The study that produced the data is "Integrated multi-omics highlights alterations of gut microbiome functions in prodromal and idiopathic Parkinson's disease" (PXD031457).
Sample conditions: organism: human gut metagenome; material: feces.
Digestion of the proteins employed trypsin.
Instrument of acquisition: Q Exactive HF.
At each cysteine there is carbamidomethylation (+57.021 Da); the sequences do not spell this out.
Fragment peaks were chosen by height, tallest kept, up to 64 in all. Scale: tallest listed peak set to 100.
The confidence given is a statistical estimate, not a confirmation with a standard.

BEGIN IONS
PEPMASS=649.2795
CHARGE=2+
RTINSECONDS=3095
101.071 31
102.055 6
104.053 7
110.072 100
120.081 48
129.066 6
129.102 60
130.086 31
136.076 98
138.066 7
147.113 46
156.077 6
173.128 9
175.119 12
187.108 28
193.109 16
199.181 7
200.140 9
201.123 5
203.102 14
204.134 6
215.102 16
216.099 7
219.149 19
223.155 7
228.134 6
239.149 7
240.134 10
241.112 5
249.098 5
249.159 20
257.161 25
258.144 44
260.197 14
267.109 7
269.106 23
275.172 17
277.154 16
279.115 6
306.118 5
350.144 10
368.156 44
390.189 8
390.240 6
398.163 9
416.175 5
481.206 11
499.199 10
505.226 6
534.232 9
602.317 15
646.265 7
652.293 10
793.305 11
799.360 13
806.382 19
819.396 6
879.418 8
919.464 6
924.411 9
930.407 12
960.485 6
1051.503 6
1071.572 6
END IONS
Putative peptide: TEHMFFDDQK
Posterior probability: 0.99
Alternatives: n/a
Formula: C57H80N14O19S
Monoisotopic mass: 1296.5445 Da
Share of listed intensity explained: 57%
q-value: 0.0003
Measured neutral mass: 1296.544 Da
Residues the ladder does not order: T1-E2
Fragment ions: 101.071 is immonium Q | 102.055 is immonium E | 104.053 is immonium M | 110.072 is immonium H | 120.081 is immonium F | 129.102 is y1-H2O | 130.086 is y1-NH3 | 147.113 is y1 | 203.102 is a2 | 241.112 is internal-HM-CO | 249.098 is internal-EH-H2O | 257.161 is y2-H2O | 258.144 is y2-NH3 | 267.109 is internal-EH | 269.106 is internal-HM | 275.172 is y2 | 279.115 is internal-MF | 350.144 is b3-H2O | 368.156 is b3 | 416.175 is internal-HMF | 499.199 is b4 | 505.226 is y4 | 534.232 is y8 2+ | 646.265 is b5 | 652.293 is y5 | 799.360 is y6 | 930.407 is y7